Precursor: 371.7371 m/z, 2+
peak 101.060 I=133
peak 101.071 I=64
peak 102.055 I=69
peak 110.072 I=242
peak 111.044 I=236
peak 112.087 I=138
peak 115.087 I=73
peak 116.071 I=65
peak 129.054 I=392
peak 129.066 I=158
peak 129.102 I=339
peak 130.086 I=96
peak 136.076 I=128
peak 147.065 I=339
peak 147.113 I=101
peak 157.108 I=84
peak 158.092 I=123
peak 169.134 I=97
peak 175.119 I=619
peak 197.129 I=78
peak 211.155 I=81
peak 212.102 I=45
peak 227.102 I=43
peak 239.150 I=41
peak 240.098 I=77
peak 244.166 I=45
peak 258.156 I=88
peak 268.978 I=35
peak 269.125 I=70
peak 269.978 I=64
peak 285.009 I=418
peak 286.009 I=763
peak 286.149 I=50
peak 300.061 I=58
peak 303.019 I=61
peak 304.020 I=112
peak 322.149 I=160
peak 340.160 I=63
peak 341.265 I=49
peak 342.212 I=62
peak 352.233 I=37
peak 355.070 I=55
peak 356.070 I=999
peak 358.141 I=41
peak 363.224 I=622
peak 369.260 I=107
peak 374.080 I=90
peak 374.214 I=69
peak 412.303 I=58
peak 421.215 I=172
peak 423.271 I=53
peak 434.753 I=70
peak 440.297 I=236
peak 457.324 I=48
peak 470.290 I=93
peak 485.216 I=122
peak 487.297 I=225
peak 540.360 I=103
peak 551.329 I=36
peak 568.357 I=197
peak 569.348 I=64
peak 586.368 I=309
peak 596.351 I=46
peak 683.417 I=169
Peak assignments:
  112.087 R-NH3 immonium
  157.108 y1-H2O
  158.092 y1-NH3
  175.119 y1
  239.150 b2-NH3
  286.149 y3-NH3
  341.265 a3
  352.233 b3-NH3
  363.224 p-NH3²⁺
  369.260 b3
  374.214 y4
  412.303 a4
  423.271 b4-NH3
  440.297 b4
  487.297 y5
  540.360 a6
  551.329 b6-NH3
  568.357 b6
  586.368 y6
Likeliest peptide: RVLAAGR
Reliability: 99%
Not ruled out: none in contention
PTMs: none | Monoisotopic mass: 741.4610 Da | Intensity explained: 32% | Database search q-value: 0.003 | From protein: Potassium channel subfamily K member 6 (Kcnk6, Q3TBV4) | Precursor neutral mass: 741.460 Da | Specificity: one end was not made by the enzyme | Order taken from the database: A5-G6

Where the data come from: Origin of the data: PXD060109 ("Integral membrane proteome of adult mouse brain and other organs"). Organism: Mus musculus. Recorded for this sample: genotype: wild type; material: spleen; extract: integral membrane fraction (carbonate-extracted); time: adult. The digesting enzyme was trypsin.